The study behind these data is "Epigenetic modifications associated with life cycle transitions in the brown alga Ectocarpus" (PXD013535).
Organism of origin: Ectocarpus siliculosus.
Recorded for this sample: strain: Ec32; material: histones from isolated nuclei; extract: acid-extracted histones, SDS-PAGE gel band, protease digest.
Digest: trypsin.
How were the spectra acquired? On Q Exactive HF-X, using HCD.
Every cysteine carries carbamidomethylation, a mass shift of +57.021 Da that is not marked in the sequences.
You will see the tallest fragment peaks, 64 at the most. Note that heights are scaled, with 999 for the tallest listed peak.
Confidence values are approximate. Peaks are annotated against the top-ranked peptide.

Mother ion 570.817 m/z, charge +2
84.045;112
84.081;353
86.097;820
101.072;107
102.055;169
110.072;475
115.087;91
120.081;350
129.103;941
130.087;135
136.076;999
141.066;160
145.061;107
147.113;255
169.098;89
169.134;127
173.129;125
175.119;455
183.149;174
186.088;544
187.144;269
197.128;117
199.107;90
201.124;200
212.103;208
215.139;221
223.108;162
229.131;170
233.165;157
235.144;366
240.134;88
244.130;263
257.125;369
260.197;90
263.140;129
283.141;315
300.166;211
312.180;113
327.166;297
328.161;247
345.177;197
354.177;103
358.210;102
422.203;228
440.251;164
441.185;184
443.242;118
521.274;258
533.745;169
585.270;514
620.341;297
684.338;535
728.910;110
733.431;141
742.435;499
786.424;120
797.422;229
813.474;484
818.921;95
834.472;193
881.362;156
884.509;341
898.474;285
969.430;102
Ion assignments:
86.097,immonium L/I
110.072,immonium H
120.081,immonium F
175.119,y1
186.088,b3
229.131,a4
257.125,b4
300.166,a5
312.180,y2
328.161,b5
742.435,y6
813.474,y7
884.509,y8
Rank 1: GGAAAAGIFLHR
Probability correct: 99%
Backbone bonds with an ion: 6 of 11 | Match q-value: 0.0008 | Source protein: Mannuronan C-5-epimerase 4 (MEP4, D8LC73) | Cleavage: one end was not made by the enzyme